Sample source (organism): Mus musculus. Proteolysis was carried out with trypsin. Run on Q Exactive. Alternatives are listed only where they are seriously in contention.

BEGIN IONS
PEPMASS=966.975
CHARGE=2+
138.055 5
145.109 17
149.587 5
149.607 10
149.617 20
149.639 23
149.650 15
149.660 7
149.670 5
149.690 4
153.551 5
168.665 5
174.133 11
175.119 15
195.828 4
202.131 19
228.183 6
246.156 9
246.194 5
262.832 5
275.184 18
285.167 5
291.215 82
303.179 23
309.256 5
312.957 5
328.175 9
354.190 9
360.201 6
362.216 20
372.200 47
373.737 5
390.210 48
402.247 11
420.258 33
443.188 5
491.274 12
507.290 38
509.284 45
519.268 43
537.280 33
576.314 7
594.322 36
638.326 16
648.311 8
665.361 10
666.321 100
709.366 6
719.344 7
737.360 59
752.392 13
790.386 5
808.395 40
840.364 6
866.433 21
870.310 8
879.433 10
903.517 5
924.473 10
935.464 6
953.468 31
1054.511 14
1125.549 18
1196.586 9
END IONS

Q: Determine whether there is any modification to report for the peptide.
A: Yes. Reportable: an iTRAQ 4-plex tag on the N-terminus and an iTRAQ 4-plex tag on K18.

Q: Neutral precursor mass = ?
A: First m/z − 1.00728, then × 2: 1931.935 Da.

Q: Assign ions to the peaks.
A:
145.11: tag ion
202.13: b1
275.18: a2
285.17: b2-H2O
291.22: y1
303.18: b2
362.22: a3
372.20: b3-H2O
390.21: b3
402.25: y2-H2O
420.26: y2
507.29: y3
509.28: a4
519.27: b4-H2O
537.28: b4
576.31: y4-H2O
594.32: y4
638.33: a5
648.31: b5-H2O
665.36: y5
666.32: b5
709.37: a6
719.34: b6-H2O
737.36: b6
752.39: y6
790.39: b7-H2O
808.40: b7
866.43: y8
879.43: b8
935.46: y9-H2O
953.47: y9
1054.51: y10
1125.55: y11
1196.59: y12

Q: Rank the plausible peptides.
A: [+144.1021]-GTSFEAAATSGGSASSEK[+144.1021]
Estimated confidence: confident

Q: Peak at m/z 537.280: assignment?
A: The peak at m/z 537.280 is assigned to b4, which represents the first 4 residues (GTSF), charge 1+.

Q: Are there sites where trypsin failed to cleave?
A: Zero.